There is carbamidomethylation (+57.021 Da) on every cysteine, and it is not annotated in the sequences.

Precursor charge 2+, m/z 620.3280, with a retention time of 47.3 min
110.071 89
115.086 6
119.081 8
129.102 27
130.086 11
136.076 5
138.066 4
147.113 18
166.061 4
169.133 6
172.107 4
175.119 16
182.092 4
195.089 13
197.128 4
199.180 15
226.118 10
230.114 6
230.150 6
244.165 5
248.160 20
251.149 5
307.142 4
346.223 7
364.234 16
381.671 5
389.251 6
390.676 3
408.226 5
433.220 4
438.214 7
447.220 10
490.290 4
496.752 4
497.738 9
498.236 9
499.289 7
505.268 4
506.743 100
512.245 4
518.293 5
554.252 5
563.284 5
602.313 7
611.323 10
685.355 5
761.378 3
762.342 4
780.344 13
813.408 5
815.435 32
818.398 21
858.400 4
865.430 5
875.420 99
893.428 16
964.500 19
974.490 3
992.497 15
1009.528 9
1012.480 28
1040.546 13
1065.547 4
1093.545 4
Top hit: EMHRPELVTK (0.99)
Modifications: none | Explained intensity: 48% | Bond coverage: 6 of 9 | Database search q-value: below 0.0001 | Species: Mus musculus | Neutral mass: 1238.641 Da
Ions assigned: b7-H2O (875.420), immonium H (110.071), y1-H2O (129.102), y2 (248.160), a8 (964.500), y1 (147.113), b7 (893.428), b8 (992.497), b6 (780.344), y1-NH3 (130.086), precursor-H2O^2 (611.323), b7^2 (447.220), b7-H2O^2 (438.214), y2-H2O (230.150), b4 (554.252), a7 (865.430), b6-H2O^2 (381.671), b9 (1093.545), y8^2 (490.290), b8^2 (496.752), a9 (1065.547), b8-H2O (974.490), b6^2 (390.676)
Another precursor seems to contribute: LIHGGNEETLR (2+), giving y1 (175.119), b3 (364.234), y3 (389.251), y4 (518.293), y6 (761.378), y7 (818.398), y9 (1012.480)

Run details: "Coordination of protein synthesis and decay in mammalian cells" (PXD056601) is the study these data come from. Organism(s): Mus musculus. FASP digestion (TCEP reduction, iodoacetamide alkylation, trypsin/LysC), C18 StageTip desalting; nanoLC on 50 cm C18 column, 150 min gradient, Orbitrap Exploris 480, data-dependent HCD acquisition, label-free quantification. Cleavage enzyme: trypsin. How were the spectra acquired? On Orbitrap Exploris 480, using HCD.